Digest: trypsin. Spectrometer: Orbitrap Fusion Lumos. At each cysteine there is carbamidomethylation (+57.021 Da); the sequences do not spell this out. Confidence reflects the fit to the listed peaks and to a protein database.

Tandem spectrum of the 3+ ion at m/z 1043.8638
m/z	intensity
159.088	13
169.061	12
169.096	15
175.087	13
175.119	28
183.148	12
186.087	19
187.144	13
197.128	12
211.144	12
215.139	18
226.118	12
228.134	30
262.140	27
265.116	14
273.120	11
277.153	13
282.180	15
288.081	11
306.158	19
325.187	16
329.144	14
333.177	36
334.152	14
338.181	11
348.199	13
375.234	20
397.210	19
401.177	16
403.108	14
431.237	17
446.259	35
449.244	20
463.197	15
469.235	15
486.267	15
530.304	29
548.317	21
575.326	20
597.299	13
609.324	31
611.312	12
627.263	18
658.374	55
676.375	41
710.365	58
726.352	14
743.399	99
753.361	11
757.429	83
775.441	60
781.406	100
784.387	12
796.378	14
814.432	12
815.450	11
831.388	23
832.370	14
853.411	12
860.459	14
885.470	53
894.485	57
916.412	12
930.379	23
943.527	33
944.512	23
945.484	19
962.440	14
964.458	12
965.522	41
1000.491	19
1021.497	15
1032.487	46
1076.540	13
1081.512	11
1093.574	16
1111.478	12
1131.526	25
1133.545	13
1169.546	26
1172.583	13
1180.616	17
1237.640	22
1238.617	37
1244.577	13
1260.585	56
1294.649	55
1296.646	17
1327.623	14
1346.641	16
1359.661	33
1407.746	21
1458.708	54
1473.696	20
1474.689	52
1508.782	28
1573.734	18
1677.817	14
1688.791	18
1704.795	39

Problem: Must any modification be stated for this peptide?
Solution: No modification to report.

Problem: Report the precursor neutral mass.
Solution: Result 3128.570 Da; calc: (m/z − 1.00728) × 3.

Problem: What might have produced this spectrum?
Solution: INPLHTVPAIDDDGYTLGGSQAIATYLADK
Assignment confidence: high, 99%
Alternatives: -

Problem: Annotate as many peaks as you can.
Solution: internal PA 169.10 | internal PL-CO 183.15 | internal TL-CO 187.14 | internal VP 197.13 | internal PL 211.14 | internal TL 215.14 | b2 228.13 | y2 262.14 | internal YT 265.12 | internal GSQ 273.12 | internal YL 277.15 | internal PAI 282.18 | internal DDG 288.08 | b3 325.19 | y3 333.18 | internal HTV 338.18 | internal PLH 348.20 | internal DDDG 403.11 | y4 446.26 | internal PLHTV 548.32 | b5 575.33 | y5 609.32 | internal PAIDDD 627.26 | b6-H2O 658.37 | b6 676.38 | y6 710.37 | b7-H2O 757.43 | b7 775.44 | y7 781.41 | b16-NH3++ 853.41 | y8 894.49 | b9 943.53 | y9 965.52 | y10-NH3 1076.54 | y10 1093.57 | y23-NH3++ 1169.55 | y11 1180.62 | y12 1237.64 | y13 1294.65 | y26++ 1346.64 | y14 1407.75 | b14 1458.71 | y15 1508.78 | b16-H2O 1704.80

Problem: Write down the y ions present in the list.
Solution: y2, y3, y4, y5, y6, y7, y8, y9, y10, y11, y12, y13, y14, y15 and y26.

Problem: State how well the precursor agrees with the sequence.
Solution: theoretical_mz=1043.8628; error=+0.9 ppm.